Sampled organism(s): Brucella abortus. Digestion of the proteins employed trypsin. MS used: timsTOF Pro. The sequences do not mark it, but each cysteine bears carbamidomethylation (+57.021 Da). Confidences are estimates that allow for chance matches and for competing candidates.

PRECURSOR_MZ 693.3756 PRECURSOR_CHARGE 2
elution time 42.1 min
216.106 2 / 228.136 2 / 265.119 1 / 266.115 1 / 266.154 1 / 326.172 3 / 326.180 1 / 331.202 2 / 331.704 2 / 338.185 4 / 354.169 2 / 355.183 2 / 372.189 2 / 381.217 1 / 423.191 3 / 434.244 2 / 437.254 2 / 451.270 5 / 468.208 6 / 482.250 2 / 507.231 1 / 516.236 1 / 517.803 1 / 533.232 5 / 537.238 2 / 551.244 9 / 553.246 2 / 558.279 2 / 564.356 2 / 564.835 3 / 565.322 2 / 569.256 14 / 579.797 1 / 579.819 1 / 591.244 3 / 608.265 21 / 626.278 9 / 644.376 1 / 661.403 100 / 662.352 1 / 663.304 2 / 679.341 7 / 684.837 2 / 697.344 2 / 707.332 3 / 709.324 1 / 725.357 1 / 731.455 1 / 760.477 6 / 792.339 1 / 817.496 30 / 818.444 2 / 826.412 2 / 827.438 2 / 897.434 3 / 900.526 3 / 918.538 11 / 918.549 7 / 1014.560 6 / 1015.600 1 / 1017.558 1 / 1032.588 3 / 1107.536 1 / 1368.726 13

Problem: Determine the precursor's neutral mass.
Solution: Mass (neutral) 1384.737 Da, computed as (m/z − 1.00728) × 2.

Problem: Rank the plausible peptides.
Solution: [Gln->pyro-Glu]-QELNTGVPIIYR (99%)

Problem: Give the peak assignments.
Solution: 228.136 internal LN | 326.172 a3 | 338.185 y2 | 354.169 b3 | 372.189 internal NTGV | 434.244 y3-NH3 | 451.270 y3 | 468.208 b4 | 551.244 b5-H2O | 564.356 y4 | 564.835 y10-NH3++ | 569.256 b5 | 608.265 b6-H2O | 626.278 b6 | 644.376 y5-NH3 | 661.403 y5 | 707.332 b7-H2O | 725.357 b7 | 760.477 y6 | 817.496 y7 | 900.526 y8-H2O | 918.538 y8 | 1014.560 y9-H2O | 1032.588 y9

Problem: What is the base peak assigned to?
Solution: At m/z 661.403 the ion is y5, which denotes the last 5 residues (PIIYR), charge 1+.